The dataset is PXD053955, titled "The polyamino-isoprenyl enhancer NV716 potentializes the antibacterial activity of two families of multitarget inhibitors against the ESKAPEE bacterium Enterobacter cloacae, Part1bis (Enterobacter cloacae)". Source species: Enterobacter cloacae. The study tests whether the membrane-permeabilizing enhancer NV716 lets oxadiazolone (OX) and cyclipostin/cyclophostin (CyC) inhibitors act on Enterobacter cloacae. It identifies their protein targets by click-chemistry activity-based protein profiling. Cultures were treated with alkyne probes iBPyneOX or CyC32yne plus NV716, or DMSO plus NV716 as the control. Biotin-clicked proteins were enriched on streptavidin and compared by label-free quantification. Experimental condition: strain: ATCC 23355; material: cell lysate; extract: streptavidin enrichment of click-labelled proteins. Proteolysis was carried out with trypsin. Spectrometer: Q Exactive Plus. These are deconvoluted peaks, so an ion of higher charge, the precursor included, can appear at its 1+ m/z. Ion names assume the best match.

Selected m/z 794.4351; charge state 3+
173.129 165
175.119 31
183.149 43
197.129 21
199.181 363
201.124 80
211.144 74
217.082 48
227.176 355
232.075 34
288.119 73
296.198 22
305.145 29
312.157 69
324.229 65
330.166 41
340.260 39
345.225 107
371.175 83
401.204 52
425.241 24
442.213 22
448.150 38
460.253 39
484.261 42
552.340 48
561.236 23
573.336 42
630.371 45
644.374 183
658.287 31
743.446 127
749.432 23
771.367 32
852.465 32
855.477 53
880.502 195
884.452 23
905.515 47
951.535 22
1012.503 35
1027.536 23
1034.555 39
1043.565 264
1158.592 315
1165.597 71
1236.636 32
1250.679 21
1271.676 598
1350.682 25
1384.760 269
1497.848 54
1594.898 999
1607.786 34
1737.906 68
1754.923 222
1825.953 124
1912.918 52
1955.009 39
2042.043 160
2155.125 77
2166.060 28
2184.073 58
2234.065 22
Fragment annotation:
| m/z | ion |
|---|---|
| 1594.898 | y(14) |
| 1271.676 | y(11) |
| 199.181 | a(2) |
| 227.176 | b(2) |
| 1158.592 | y(10) |
| 1384.760 | y(12) |
| 1043.565 | y(9) |
| 1754.923 | y(15) |
| 880.502 | y(8) |
| 644.374 | y(6) |
| 173.129 | internal LS-CO |
| 2042.043 | y(18) |
| 743.446 | y(7) |
| 1825.953 | y(16) |
| 345.225 | y(3) |
| 371.175 | internal C(+57.02)PL |
| 201.124 | internal LS |
| 2155.125 | y(19) |
| 211.144 | internal PL |
| 288.119 | internal SEA |
| 312.157 | internal LSE-H2O |
| 324.229 | internal PLI |
| 1497.848 | y(13) |
| 401.204 | internal LSEA |
| 552.340 | internal PLILD |
| 217.082 | internal SE |
| 183.149 | internal PL-CO |
| 484.261 | internal C(+57.02)PLI |
| 573.336 | y(5) |
| 330.166 | internal LSE |
| 460.253 | y(4) |
| 1955.009 | y(17) |
| 340.260 | b(3) |
| 448.150 | internal SEAC(+57.02) |
| 232.075 | internal AC(+57.02) |
| 175.119 | y(1) |
| 884.452 | b(8) |
| 749.432 | y(13)++ |
| 442.213 | internal AC(+57.02)PL |
Best match: LLLSEAC(+57.02)PLILDYHVALDVAR
Confidence: very high, 99%
PTMs: carbamidomethylation on C7; Chemical formula: C108H177N27O31S; Error: +0.4 ppm; From protein: Adenylosuccinate synthetase (purA, A0A144JD77); Residues: 112-132; Organism: Enterobacter cloacae